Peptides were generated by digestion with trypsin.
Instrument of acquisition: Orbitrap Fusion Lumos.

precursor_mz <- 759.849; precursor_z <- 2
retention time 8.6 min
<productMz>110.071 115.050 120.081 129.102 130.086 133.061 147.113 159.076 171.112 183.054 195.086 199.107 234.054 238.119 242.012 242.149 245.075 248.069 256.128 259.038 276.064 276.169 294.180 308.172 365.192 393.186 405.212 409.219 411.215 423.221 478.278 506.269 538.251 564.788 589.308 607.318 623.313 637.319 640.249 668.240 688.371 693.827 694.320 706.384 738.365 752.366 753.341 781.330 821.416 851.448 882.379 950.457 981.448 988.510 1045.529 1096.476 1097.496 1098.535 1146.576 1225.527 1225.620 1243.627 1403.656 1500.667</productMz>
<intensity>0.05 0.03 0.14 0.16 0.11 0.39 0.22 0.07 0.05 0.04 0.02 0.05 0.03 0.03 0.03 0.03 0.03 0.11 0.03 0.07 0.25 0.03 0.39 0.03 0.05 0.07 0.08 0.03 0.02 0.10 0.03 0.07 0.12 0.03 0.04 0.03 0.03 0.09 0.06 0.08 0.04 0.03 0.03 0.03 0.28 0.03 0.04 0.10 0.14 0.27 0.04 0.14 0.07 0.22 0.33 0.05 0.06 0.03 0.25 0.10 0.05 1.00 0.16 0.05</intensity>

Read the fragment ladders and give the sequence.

Precursor m/z = 759.849, charge = 2+, neutral mass = 1517.683 Da.

y-ion ladder, read starting at the C-terminus, from H2O plus a proton (19.018):
y1 147.113: +128.095 = K
y2 294.180: +147.067 = F
y3 423.221: +129.041 = E
y4 538.251: +115.030 = D
y5 637.319: +99.068 = V
y6 738.365: +101.046 = T
y7 851.448: +113.083 = L/I
y8 988.510: +137.062 = H
y9 1045.529: +57.019 = G
y10 1146.576: +101.047 = T
y11 1243.627: +97.051 = P
y12 1403.656: +160.029 = C(+57.02)
Remainder from the last y ion to MH+: 115.03 = D

b ions in order from the N-terminus, measured from a proton (1.007):
b2 276.064: +275.057 = possibly C(+57.02) + D
b 668.240: +392.176 = a stretch of undetermined residues
b 781.330: +113.090 = L/I
b 882.379: +101.049 = T
b 981.448: +99.069 = V
b 1096.476: +115.028 = D
b 1225.527: +129.051 = E
Taking water and the last b ion from MH+ leaves 275.15 = possibly F + K

The sequence assigned to this spectrum is DC(cam)PTGHLTVDEFK, and its computed mass is 1517.682 Da. Caveat: nothing in these steps tells L from I.

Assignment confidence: secure, 99%
Fragment matches: y1 (147.11), y2 (294.18), y3 (423.22), y4 (538.25), y5 (637.32), y6 (738.37), y7 (851.45), y8 (988.51), y9 (1045.53), y10 (1146.58), y11 (1243.63), y12 (1403.66), b2 (276.06), b6 (668.24), b7 (781.33), b8 (882.38), b9 (981.45), b10 (1096.48), b11 (1225.53), y1-H2O (129.10), y1-NH3 (130.09), y2-H2O (276.17), y3-H2O (405.21), y10-H2O++ (564.79), y11-H2O (1225.62), y12-NH3++ (693.83), a2 (248.07), a6 (640.25), int. TG (159.08), int. PT-CO (171.11), int. GH (195.09), int. PT (199.11), int. PTG-H2O (238.12), int. DE (245.08), int. PTG (256.13), int. GHL (308.17), int. PTGH (393.19), int. TGHL (409.22), int. PTGHL (506.27), int. PTGHLT (607.32), imm H (110.07), imm F (120.08)